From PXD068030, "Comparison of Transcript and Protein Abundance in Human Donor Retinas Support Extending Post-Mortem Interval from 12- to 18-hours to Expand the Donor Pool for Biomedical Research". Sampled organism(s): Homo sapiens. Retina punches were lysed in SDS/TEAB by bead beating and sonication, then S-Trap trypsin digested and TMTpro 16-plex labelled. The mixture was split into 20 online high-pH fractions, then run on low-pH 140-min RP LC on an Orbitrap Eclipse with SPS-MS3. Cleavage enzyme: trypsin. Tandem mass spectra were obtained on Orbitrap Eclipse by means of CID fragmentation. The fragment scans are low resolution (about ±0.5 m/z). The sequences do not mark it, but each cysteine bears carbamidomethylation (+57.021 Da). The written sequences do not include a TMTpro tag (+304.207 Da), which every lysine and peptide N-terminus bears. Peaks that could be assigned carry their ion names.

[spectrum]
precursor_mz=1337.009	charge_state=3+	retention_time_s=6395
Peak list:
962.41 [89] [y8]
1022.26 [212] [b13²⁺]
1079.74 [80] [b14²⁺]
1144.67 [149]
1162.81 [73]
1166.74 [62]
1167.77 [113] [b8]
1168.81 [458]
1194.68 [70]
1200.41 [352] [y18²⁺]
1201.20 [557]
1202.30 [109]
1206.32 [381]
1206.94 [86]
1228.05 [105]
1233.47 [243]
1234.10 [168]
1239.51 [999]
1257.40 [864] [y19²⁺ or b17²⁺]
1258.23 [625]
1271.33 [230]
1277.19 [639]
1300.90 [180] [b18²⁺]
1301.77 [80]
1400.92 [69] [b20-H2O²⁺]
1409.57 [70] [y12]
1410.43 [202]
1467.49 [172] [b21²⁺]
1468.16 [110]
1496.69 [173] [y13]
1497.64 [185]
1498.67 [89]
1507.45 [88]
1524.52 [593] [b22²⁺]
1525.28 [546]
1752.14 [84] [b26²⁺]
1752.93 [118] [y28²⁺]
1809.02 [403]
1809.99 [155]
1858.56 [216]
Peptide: SLAEEYGLDTINKDEIISSMDNPDNEIVLY
Probability correct: 90%
Modifications: only the fixed ones | Chemical formula: C163[13C]14H280N36[15N]4O62S | Calculated monoisotopic mass: 4008.0059 Da | Matched intensity: 31% | Bonds covered: 10 of 29 | Protein's organism: Homo sapiens | Termini: one end was not made by the enzyme | Residues whose order the peaks leave open: S1-L2, A3-L8, D9-N12, E15-I17, S19-D21, P23-E26, I27-Y30